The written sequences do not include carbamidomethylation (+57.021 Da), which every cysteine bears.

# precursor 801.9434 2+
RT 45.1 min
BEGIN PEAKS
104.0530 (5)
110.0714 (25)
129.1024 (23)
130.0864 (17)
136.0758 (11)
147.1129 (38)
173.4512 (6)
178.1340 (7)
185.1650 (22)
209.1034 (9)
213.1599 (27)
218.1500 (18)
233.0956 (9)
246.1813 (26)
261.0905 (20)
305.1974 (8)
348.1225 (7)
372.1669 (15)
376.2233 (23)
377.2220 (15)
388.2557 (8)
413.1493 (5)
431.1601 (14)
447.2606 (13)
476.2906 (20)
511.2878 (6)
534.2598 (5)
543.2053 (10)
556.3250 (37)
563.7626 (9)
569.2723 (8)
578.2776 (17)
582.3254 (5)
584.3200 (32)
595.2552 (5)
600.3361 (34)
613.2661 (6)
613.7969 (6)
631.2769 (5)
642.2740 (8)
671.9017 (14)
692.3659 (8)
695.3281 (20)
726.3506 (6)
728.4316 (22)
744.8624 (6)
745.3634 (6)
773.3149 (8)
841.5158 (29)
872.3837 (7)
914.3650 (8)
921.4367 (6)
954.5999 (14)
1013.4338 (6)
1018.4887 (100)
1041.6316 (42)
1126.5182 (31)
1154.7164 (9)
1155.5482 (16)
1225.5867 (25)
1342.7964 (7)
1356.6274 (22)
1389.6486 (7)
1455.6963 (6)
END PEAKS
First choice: MESTLSIIKPDAVAK, 99%
PTMs: none
Molecular formula: C70H123N17O23S
Calculated monoisotopic mass: 1601.8698 Da
Error: +1.5 ppm
Intensity explained: 34%
From protein: Nucleoside diphosphate kinase (ndk, A0AA86AJ08)
Location: 1-15
Protein's organism: Sulfurospirillum multivorans
Neutral mass: 1601.872 Da
Ions assigned:
| m/z | ion |
|---|---|
| 147.1129 | y1 |
| 218.1500 | y2 |
| 388.2557 | y4 |
| 600.3361 | y6 |
| 728.4316 | y7 |
| 841.5158 | y8 |
| 954.5999 | y9 |
| 1041.6316 | y10 |
| 1154.7164 | y11 |
| 1342.7964 | y13 |
| 671.9017 | y13²⁺ |
| 261.0905 | b2 |
| 348.1225 | b3 |
| 129.1024 | y1-H2O |
| 130.0864 | y1-NH3 |
| 582.3254 | y6-H2O |
| 431.1601 | b4-H2O |
| 631.2769 | b6-H2O |
| 233.0956 | a2 |
| 104.0530 | imm(M) |

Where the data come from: Species in the dataset: Sulfurospirillum multivorans and Sulfurospirillum cavolei NBRC 109482. Sample details: material: cells; extract: crude extract, short SDS gel cleanup. Proteins were digested with trypsin. Mass spectrometer: Orbitrap Fusion. Fragmentation method: HCD.